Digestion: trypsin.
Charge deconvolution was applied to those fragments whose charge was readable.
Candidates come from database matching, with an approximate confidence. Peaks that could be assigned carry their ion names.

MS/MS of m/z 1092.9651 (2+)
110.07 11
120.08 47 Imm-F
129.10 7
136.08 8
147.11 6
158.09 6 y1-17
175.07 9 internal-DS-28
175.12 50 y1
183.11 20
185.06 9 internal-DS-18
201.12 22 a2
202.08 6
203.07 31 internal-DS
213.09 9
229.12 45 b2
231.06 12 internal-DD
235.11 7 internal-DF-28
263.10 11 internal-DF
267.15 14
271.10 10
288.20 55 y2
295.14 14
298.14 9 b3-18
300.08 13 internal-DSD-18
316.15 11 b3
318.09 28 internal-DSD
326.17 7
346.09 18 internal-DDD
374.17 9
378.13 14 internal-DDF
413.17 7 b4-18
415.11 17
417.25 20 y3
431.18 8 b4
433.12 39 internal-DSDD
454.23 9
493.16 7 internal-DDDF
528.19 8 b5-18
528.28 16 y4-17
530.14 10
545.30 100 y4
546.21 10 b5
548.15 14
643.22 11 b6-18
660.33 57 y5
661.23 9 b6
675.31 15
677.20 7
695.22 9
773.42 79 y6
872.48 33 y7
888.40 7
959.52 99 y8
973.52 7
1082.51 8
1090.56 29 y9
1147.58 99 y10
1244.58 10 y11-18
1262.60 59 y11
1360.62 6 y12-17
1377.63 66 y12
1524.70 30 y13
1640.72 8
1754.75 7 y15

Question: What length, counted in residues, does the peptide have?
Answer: 19 amino acid residues.

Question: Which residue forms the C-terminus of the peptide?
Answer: The residue is arginine (R).

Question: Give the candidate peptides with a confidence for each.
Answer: LDSDDDFDDGMSVLDQELR
Confidence in the match: 0.99
Competing matches: none found

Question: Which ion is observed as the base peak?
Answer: The peak at m/z 545.30 is the ion y4, which here means the last 4 residues (QELR), charge 1+.

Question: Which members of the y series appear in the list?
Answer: y1, y2, y3, y4, y5, y6, y7, y8, y9, y10, y11, y12, y13 and y15.